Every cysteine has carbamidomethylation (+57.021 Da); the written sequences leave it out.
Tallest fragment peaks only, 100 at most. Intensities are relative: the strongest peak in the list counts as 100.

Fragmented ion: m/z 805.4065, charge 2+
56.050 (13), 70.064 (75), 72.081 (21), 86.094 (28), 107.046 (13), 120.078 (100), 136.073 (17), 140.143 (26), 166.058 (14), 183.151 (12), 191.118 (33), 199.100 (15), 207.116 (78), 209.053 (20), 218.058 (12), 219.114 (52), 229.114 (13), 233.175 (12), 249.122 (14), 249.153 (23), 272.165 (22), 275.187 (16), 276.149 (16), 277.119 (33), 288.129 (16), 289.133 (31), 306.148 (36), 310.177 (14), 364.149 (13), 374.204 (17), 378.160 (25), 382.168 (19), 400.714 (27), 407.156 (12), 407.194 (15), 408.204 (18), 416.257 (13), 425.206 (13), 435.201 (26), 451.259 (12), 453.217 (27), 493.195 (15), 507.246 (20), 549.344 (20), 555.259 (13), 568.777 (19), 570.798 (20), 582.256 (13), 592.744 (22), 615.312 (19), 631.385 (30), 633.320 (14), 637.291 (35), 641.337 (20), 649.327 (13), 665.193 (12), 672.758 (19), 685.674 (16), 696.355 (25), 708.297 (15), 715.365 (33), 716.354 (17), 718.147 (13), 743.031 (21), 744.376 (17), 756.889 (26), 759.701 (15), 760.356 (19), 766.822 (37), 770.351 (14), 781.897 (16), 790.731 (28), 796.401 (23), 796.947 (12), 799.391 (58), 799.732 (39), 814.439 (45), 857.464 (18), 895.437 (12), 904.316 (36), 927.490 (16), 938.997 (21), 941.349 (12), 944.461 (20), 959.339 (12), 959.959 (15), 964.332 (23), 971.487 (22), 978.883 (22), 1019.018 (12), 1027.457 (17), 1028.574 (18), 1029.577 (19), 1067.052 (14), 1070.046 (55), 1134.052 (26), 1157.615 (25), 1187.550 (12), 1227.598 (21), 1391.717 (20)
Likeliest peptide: FASFETIVEYIYK (confidence 90%)
Calculated mass: 1608.8076 Da; Matched intensity: 27%; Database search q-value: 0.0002; Protein match: Phosphate carrier protein (L484_008699, W9R8T3); Protein positions: 243-255; Order taken from the database: F1-A2, T6-I7, E9-Y10, Y12-K13
Identified fragments:
310.177  y2
715.365  y5
814.439  y6
1028.574  y8
1157.615  y9
1391.717  y11
696.355  y11^2
219.114  b2
306.148  b3
453.217  b4
582.256  b5
796.401  b7
1187.550  b10
570.798  y9-NH3^2
288.129  b3-H2O
435.201  b4-H2O
191.118  a2
72.081  imm(V)
86.094  imm(L/I)
120.078  imm(F)
136.073  imm(Y)
1029.577  y8+i

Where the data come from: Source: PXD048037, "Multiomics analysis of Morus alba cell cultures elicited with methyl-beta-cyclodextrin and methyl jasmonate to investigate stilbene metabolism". Sample origin: Morus alba. Sample details: material: suspension culture cells; extract: total protein, phenol extraction, tryptic digest; time: 72 h. Digest: trypsin. Precursors were fragmented using CID; instrument: 6550 iFunnel Q-TOF LC/MS.